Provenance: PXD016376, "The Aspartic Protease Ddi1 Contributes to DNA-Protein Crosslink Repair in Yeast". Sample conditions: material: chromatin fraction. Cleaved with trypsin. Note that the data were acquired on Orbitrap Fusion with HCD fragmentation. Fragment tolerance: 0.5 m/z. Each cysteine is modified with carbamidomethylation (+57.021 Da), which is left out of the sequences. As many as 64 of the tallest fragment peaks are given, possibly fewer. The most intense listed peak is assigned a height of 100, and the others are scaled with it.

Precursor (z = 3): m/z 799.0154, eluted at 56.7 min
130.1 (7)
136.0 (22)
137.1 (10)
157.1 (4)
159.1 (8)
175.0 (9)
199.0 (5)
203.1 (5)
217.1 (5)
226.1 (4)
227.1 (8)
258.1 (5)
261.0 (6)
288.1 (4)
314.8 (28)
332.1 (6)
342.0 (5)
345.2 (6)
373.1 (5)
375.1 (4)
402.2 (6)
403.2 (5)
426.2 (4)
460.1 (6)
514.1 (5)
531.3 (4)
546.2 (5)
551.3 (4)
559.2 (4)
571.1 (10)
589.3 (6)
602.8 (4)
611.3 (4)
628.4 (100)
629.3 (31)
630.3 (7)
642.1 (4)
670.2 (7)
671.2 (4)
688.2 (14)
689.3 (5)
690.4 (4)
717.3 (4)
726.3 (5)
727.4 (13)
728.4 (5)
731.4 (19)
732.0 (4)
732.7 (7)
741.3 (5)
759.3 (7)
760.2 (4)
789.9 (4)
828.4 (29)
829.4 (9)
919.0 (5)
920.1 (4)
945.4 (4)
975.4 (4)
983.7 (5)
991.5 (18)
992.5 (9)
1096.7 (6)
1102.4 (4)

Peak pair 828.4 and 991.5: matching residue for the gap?
Difference 163.1, in line with tyrosine (Y) (residue mass 163.1).

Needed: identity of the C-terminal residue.
Arginine, written R.

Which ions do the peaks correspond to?
y1 +R = 175.0 | y3 +VQ = 402.2 | y4 +E = 531.3 | y5 +P = 628.4 | y5++ = 314.8 | y6 +V = 727.4 | y7 +T = 828.4 | y8 +Y = 991.5 | b6 = 589.3 | b7 +V = 688.2 | b8 +A = 759.3 | b9 +W = 945.4 | y1-H2O = 157.1 | y5-NH3 = 611.3 | b2-H2O = 227.1 | b6-H2O = 571.1 | b7-H2O = 670.2 | b8-H2O = 741.3 | a2 = 217.1 | a3 = 332.1 | imm(Y) = 136.0 | imm(W) = 159.1 | y5 13C = 629.3 | b7 13C = 689.3 | y6 13C = 728.4 | b8 13C = 760.2 | y7 13C = 829.4 | y8 13C = 992.5

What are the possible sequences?
EDDGDGVAWDSEQYTVPEVQR
Certainty: secure

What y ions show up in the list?
y1, y3, y4, y5, y6, y7 and y8.

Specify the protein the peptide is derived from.
3-isopropylmalate dehydrogenase (LEU2, P04173), residues 149 to 169.